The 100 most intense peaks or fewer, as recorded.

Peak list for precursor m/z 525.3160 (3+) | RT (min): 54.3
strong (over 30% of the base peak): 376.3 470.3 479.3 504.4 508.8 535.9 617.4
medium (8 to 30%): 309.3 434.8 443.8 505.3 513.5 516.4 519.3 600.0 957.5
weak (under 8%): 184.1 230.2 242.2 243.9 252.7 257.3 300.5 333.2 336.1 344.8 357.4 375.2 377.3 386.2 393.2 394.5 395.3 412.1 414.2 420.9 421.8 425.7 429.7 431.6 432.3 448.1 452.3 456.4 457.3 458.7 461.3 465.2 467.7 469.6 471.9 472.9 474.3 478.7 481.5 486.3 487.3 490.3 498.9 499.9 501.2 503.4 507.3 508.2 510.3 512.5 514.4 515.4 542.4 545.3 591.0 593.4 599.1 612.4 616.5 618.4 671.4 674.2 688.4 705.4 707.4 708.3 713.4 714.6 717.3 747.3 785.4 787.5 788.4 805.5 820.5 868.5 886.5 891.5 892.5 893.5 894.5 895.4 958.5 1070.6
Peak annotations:
376.3: y(1)
504.4: y(2)
252.7: y(2)++
617.4: y(3)
309.3: y(3)++
688.4: y(4)
344.8: y(4)++
671.4: b(4)
785.4: b(5)
886.5: b(6)
957.5: b(7)
479.3: b(7)++
1070.6: b(8)
535.9: b(8)++
600.0: b(9)++
487.3: y(2)-NH3
434.8: b(6)-H2O++
470.3: b(7)-H2O++
591.0: b(9)-H2O++
519.3: precursor-H2O+++
377.3: y(1) 13C
505.3: y(2) 13C
618.4: y(3) 13C
958.5: b(7) 13C
Hits:
  [+229.1629]-LQAENTALQK[+229.1629] [confident, 99%]
Mods: a TMT 6/10/11-plex tag on the N-terminus and a TMT 6/10/11-plex tag on K10; Molecular formula: C63[13C]8H122N16[15N]2O21; Precursor error: +1.3 ppm; Share of listed intensity explained: 64%; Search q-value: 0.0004; Protein's organism: Homo sapiens; Neutral mass: 1572.926 Da; Residues whose order the peaks leave open: L1-E4

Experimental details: The analysed material came from Homo sapiens. Urea lysis, reduction/alkylation, methanol/chloroform precipitation, LysC/trypsin digestion, TMT 11-plex labelling, high-pH reversed-phase fractionation into 24 pooled fractions; nanoLC 190 min gradient on Orbitrap Fusion Lumos. The digestion used trypsin. Precursors were fragmented using CID; instrument: Orbitrap Fusion Lumos. Fragment masses are of low resolution, good to about 0.5 m/z.